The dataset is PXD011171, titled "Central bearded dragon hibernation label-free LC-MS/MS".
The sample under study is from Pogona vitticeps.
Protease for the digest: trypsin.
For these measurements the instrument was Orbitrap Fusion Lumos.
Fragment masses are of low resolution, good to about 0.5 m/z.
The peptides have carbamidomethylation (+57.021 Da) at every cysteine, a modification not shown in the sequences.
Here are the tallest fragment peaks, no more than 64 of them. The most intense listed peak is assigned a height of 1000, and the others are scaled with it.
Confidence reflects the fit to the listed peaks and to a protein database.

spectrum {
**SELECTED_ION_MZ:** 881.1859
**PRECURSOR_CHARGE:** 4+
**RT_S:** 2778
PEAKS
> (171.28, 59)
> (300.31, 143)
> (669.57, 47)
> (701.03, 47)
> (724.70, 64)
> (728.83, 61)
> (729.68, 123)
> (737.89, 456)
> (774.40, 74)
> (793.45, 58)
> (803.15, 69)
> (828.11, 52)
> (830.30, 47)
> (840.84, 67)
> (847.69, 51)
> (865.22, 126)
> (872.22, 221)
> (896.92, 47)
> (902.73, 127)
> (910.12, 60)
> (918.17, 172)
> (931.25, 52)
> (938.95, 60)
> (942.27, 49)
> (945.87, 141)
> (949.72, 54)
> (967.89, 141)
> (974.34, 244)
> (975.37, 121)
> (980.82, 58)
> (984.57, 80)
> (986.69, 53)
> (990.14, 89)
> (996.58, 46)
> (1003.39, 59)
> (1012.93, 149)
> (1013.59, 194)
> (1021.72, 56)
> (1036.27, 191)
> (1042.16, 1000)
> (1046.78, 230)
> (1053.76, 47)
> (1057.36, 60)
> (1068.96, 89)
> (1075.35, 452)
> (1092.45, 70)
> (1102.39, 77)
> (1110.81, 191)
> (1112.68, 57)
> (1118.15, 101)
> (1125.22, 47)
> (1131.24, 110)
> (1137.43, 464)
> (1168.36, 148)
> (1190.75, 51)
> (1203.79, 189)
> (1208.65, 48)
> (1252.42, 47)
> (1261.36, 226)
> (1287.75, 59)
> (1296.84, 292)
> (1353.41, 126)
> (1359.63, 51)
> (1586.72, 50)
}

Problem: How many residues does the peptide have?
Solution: Peptide length = 35 residues.

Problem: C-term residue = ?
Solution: Arginine, symbol R.

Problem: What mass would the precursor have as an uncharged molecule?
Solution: It comes to 3520.714 Da, via (m/z − 1.00728) × 4.

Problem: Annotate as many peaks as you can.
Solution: 669.57 y6, 774.40 y15 2+, 918.17 y18 2+ +ASE, 967.89 y19 2+ +V, 1046.78 y21 2+ +AS, 1110.81 y22 2+ +K, 1168.36 y23 2+ +D, 1203.79 y24 2+ +A, 1261.36 y25 2+ +D, 1296.84 y26 2+ +A, 1353.41 y27 2+ +L, 902.73 y27 3+, 1012.93 y30 3+ +DSE, 1042.16 y31 3+ +S, 1075.35 y32 3+ +V, 1118.15 y33 3+ +E, 171.28 b2 +LG, 300.31 b3 +E, 1287.75 y26-H2O 2+, 945.87 y28 3+ or b29-H2O 3+, 984.57 b30 3+ or b10-NH3

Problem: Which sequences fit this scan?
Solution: LGEVSDSELADADKASVASEVSTTSSTSKPPSGRR
Chance of being right: 0.99

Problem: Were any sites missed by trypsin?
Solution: Total missed: 2 (after K14 and R34).